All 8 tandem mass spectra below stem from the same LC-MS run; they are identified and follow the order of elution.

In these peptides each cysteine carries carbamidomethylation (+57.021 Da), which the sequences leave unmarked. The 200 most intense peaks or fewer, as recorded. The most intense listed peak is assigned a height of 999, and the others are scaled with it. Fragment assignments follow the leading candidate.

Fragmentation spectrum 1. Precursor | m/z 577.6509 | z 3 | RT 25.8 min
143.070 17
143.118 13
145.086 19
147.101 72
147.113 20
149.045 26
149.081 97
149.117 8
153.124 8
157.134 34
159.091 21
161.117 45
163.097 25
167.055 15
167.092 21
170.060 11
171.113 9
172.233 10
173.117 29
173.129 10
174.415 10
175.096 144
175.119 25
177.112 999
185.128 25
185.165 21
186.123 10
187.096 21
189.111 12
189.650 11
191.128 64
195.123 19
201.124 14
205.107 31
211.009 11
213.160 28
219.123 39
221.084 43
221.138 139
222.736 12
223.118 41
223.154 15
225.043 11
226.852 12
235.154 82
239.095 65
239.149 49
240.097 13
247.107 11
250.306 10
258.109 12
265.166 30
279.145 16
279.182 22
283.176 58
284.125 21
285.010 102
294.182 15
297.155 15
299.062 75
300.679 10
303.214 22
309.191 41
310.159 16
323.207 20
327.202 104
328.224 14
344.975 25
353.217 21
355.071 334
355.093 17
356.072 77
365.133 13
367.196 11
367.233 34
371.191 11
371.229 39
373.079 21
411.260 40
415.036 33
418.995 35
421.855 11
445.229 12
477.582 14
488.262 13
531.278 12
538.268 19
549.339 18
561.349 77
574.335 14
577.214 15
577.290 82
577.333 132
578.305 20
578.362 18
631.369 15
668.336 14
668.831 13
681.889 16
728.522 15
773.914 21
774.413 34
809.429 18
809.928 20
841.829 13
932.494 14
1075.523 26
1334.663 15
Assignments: y1+ +K = 147.113, y3+ +GY = 367.196, y9+ = 1075.523, y9++ = 538.268, y11+ +MK = 1334.663, y13++ +LV = 773.914, y14++ +A = 809.429, b2+ +LA = 185.128, a2+ = 157.134, y13++ M+1 = 774.413, y14++ M+1 = 809.928
Candidate sequences:
  LALVMKSGKYCLGYK - 0.90

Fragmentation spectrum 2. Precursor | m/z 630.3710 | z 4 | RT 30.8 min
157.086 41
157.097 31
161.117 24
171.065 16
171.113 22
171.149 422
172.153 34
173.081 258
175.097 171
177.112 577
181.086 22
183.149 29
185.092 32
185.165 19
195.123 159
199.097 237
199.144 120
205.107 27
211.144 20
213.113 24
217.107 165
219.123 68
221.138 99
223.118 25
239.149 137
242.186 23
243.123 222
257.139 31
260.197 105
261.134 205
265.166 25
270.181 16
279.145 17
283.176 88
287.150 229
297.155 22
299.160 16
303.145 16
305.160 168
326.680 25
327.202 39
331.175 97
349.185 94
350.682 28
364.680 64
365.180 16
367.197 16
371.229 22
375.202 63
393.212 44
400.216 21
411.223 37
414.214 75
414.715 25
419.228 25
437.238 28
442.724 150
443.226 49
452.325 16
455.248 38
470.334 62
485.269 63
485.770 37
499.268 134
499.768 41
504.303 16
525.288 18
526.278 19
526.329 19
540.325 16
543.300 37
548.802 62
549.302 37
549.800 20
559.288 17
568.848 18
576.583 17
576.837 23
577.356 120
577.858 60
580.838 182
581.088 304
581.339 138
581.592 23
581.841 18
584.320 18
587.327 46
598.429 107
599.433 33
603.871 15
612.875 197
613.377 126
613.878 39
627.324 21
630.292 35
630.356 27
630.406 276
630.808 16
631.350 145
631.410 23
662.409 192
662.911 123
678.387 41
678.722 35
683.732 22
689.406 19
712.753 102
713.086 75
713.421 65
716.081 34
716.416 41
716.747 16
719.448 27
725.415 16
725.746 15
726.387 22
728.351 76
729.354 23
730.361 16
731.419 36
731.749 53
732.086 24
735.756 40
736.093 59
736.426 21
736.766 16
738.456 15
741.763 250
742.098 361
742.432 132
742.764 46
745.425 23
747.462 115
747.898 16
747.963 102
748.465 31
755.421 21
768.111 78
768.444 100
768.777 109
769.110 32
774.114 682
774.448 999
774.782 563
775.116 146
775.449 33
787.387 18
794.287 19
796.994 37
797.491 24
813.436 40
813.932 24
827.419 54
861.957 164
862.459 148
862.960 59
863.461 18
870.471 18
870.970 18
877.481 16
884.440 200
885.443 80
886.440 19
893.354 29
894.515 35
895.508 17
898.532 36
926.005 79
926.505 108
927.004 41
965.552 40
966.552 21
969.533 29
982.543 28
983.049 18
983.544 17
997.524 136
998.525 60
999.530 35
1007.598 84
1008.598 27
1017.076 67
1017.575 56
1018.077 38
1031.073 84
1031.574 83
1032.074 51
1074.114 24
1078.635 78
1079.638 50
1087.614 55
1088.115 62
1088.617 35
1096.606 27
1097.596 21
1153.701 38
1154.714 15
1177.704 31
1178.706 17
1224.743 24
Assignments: y2+ +LK = 260.197, y4+ +PI = 470.334, y5+ +K = 598.429, y11+ = 1153.701, y11++ = 577.356, y12+ +A = 1224.743, y12++ = 612.875, y13++ +V = 662.409, y15++ +GI = 747.462, y16++ +V = 796.994, y21+++ = 712.753, y22+++ +S = 741.763, y23+++ +P = 774.114, y23++++ = 580.838, b2+ +VV = 199.144, y2-H2O+ = 242.186, y4-H2O+ = 452.325, y11-NH3++ = 568.848, y12-H2O++ = 603.871, y15-H2O++ = 738.456, b19-H2O++ = 894.515, a2+ = 171.149, int VGI = 270.181, a2+ M+1 = 172.153, y11++ M+1 = 577.858, y23++++ M+1 = 581.088, y23++++ M+2 = 581.339, y23++++ M+3 = 581.592, y5+ M+1 = 599.433, y12++ M+1 = 613.377, y12++ M+2 = 613.878, y13++ M+1 = 662.911, y21+++ M+1 = 713.086, y21+++ M+2 = 713.421, y22+++ M+1 = 742.098, y22+++ M+2 = 742.432, y22+++ M+3 = 742.764, y15++ M+1 = 747.963, y15++ M+2 = 748.465, y23+++ M+1 = 774.448, y23+++ M+2 = 774.782, y23+++ M+3 = 775.116, y16++ M+1 = 797.491, y11+ M+1 = 1154.714
Candidate sequences:
  VVPSANRAMVGIVAGGGRIDKPILK - 0.99

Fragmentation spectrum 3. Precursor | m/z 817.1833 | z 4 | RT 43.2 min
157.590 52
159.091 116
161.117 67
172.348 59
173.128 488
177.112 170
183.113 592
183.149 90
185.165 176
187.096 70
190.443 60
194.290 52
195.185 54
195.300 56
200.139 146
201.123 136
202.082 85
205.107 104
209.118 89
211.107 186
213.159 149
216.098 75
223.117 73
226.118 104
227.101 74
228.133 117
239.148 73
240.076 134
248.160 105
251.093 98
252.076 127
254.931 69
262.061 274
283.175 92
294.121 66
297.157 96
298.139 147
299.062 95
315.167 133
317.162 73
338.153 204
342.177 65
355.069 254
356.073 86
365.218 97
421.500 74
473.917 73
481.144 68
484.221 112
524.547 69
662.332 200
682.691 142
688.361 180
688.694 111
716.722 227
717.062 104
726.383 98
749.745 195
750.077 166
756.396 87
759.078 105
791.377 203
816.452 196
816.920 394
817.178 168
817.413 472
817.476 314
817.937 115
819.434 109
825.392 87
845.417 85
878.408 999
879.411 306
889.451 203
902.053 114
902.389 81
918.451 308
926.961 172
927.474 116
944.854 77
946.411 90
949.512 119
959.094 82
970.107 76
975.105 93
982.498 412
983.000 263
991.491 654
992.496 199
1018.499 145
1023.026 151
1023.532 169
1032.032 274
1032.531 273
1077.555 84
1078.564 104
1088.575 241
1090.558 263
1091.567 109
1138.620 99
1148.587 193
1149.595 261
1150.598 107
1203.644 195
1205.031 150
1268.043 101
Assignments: y2+ +TK = 248.160, y6+ = 662.332, y7+ +E = 791.377, y8+ +S = 878.408, y9+ +I = 991.491, y10+ +V = 1090.558, y11+ +I = 1203.644, b2+ +[-17.0265]-QV = 211.107, b8+ = 889.451, b9+ +E = 1018.499, b16++ = 918.451, b17++ +K = 982.498, b18++ +V = 1032.032, b18+++ = 688.361, b19++ +I = 1088.575, b20+++ +V = 759.078, b18-H2O++ = 1023.026, a2+ = 183.113, prec++++ = 817.178, int IS-CO = 173.128, int VI-CO = 185.165, int IS = 201.123, int VI = 213.159, b18+++ M+1 = 688.694, y8+ M+1 = 879.411, b17++ M+1 = 983.000, y9+ M+1 = 992.496, b18-H2O++ M+1 = 1023.532, b18++ M+1 = 1032.531, y10+ M+1 = 1091.567
Candidate sequences:
  [-17.0265]-QVAQTHQIEISGQREFKVIVISEGDELTK - 0.90

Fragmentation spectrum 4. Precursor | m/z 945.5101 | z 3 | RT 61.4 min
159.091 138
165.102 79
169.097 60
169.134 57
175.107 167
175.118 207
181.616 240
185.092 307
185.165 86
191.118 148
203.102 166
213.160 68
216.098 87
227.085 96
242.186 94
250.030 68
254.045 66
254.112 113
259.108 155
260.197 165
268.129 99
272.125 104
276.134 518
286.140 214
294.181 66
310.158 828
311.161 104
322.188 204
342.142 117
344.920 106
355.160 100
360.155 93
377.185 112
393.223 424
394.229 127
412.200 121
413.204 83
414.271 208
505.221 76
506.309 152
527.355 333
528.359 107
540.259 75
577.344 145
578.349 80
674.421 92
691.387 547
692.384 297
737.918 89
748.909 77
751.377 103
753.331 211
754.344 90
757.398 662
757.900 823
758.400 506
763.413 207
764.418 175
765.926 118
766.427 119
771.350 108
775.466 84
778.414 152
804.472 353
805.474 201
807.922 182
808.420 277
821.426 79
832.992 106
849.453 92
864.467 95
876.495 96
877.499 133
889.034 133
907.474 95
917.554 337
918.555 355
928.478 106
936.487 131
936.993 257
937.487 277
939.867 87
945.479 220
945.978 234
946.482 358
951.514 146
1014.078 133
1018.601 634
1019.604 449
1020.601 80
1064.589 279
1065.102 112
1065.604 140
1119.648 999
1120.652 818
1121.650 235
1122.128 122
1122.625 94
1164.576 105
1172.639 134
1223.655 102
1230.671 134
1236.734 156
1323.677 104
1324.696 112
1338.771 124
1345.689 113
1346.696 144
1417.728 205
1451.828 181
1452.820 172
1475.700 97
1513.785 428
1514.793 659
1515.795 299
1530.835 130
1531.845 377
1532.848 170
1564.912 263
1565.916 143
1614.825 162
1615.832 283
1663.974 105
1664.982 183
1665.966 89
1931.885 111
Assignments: y2+ +LK = 260.197, y5+ +PGI = 527.355, y6+ +F = 674.421, y7+ +T = 775.466, y11+ = 1236.734, y13+ +NT = 1451.828, y14+ +L = 1564.912, y15+ +V = 1663.974, y16++ +I = 889.034, y18++ +SY = 1014.078, b2+ +TT = 203.102, y2-H2O+ = 242.186, b2-H2O+ = 185.092, b3-H2O+ = 286.140, a2+ = 175.107, y5+ M+1 = 528.359, y13+ M+1 = 1452.820, y14+ M+1 = 1565.916, y15+ M+1 = 1664.982
Candidate sequences:
  TTTSTTNTSYIVLNTGYLKTFPGILK - 0.90

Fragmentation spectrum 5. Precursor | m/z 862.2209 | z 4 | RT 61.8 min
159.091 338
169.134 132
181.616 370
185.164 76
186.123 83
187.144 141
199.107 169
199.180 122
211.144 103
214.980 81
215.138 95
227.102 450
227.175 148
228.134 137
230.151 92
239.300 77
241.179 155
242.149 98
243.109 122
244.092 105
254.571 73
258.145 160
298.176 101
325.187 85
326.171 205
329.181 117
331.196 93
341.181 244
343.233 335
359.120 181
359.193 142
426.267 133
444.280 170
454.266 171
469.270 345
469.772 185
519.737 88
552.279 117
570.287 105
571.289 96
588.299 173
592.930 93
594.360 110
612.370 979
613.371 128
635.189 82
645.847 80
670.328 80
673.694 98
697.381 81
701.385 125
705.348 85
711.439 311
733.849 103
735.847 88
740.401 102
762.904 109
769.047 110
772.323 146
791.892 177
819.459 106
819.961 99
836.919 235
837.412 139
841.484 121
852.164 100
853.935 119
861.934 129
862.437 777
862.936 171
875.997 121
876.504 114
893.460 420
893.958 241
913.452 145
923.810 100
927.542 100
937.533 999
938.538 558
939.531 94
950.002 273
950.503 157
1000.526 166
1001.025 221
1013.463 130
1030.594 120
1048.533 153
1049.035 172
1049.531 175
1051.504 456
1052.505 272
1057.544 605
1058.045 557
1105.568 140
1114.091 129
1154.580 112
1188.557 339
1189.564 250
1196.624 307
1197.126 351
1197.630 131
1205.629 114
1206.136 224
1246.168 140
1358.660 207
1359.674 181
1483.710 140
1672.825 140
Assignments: y3+ +PVK = 343.233, y4+ +T = 444.280, y6+ +PA = 612.370, y7+ +V = 711.439, y9+ +PE = 937.533, y9++ = 469.270, y16++ = 819.459, y17++ +L = 875.997, b3+ +DDQ = 359.120, b6+ +WNL = 772.323, b8+ +QI = 1013.463, b13+ = 1483.710, b14++ +V = 791.892, b22++ = 1205.629, y4-H2O+ = 426.267, y6-H2O+ = 594.360, y6-NH3++ = 298.176, b13-NH3++ = 733.849, b22-H2O++ = 1196.624, b23-H2O++ = 1246.168, int GAV = 228.134, int DGA = 244.092, int VPE = 326.171, imm W = 159.091, y9++ M+1 = 469.772, y6+ M+1 = 613.371, y16++ M+1 = 819.961, y17++ M+1 = 876.504, y9+ M+1 = 938.538, b22-H2O++ M+1 = 1197.126, b22-H2O++ M+2 = 1197.630, b22++ M+1 = 1206.136
Candidate sequences:
  DDQWNLQIKDGAVVLLLGSKESVPEVPATPVK - 0.90
Probably mixed in: SGLTINTLINTVGIHPTTAEEFTR (3+, m/z 862.46): b3+ = 258.145, b4+ = 359.193, y4+ = 552.279, y9+ = 1051.504, y10+ = 1188.557, y12+ = 1358.660, y15+ = 1672.825

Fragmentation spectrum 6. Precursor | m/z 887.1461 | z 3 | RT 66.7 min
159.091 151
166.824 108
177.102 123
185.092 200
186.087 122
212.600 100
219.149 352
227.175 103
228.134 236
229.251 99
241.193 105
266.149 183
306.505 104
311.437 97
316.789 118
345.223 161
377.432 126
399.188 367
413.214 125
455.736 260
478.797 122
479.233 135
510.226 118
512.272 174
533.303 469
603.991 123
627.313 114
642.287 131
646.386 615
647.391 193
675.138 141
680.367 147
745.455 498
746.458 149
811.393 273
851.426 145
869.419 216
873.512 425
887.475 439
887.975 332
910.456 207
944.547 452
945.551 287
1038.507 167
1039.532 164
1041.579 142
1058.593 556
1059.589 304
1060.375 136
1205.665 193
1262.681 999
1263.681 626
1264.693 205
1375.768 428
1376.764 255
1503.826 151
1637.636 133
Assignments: y3+ +GLR = 345.223, y5+ +ST = 533.303, y6+ +L = 646.386, y7+ +V = 745.455, y8+ +Q = 873.512, y9+ +A = 944.547, y10+ +N = 1058.593, y11+ +F = 1205.665, y12+ +G = 1262.681, y13+ +I = 1375.768, y14+ +Q = 1503.826, b4-H2O+ = 413.214, b6-H2O+ = 627.313, a2+ = 219.149, int PS = 185.092, int NA = 186.087, int IN = 228.134, int PSVD = 399.188, int PSVDI = 512.272, y6+ M+1 = 647.391, y7+ M+1 = 746.458, y9+ M+1 = 945.551, y10+ M+1 = 1059.589, y12+ M+1 = 1263.681, y12+ M+2 = 1264.693, y13+ M+1 = 1376.764
Candidate sequences:
  FVPSVDINANVQIGFNAQVLSTGLR - 0.90

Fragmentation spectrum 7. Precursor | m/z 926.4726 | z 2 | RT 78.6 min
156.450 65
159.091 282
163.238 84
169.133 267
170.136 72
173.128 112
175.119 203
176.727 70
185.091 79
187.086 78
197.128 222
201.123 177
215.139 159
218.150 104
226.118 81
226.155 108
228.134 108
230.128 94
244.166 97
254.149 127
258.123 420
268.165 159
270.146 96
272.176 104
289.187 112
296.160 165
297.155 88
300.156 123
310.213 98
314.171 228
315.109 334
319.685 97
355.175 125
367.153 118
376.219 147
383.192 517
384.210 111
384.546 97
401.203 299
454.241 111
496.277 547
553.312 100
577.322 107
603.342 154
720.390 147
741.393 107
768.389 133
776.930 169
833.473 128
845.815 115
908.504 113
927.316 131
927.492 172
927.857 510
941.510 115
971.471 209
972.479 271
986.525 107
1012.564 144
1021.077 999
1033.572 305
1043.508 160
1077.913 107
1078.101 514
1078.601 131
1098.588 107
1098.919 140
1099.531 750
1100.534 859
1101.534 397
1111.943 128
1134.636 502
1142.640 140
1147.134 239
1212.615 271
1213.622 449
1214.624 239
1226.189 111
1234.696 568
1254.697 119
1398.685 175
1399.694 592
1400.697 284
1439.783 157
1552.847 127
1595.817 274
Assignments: y1+ +R = 175.119, y9+ = 971.471, y11+ +GA = 1099.531, y12+ +L = 1212.615, y13+ +W = 1398.685, b2+ +AW = 258.123, b3+ +P = 355.175, b4+ +V = 454.241, a2+ = 230.128, imm W = 159.091, y11+ M+1 = 1100.534, y11+ M+2 = 1101.534
Candidate sequences:
  AWPVWLGAGFGMGIAYR - 0.90

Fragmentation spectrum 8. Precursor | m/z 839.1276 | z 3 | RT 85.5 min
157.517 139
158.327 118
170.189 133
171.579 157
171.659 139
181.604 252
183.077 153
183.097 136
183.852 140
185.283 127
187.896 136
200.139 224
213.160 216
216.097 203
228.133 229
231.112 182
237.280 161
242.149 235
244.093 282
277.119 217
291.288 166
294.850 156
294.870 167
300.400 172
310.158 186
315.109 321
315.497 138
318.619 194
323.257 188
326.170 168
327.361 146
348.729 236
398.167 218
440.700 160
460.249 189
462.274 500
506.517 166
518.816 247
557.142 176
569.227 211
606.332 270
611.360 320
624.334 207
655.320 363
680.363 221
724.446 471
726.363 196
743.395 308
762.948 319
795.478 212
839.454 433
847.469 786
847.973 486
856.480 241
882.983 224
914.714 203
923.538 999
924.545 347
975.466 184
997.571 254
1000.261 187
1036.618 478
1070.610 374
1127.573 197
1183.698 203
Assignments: y5+ = 606.332, y6+ +H = 743.395, y7+ +L = 856.480, y9+ +TL = 1070.610, y10+ +L = 1183.698, y15++ = 847.469, y16++ +A = 882.983, b6+ = 680.363, y6-NH3+ = 726.363, y15++ M+1 = 847.973
Candidate sequences:
  [-17.0265]-QIVINEAAPGQDLLTLLHGVQFR - 0.90

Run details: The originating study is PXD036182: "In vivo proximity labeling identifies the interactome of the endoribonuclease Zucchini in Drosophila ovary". In terms of species, the sample is from Drosophila melanogaster. Sample conditions: material: ovary; extract: streptavidin-enriched biotinylated peptides. The digest was prepared with trypsin. Spectra were acquired by HCD fragmentation; the instrument was Orbitrap Eclipse.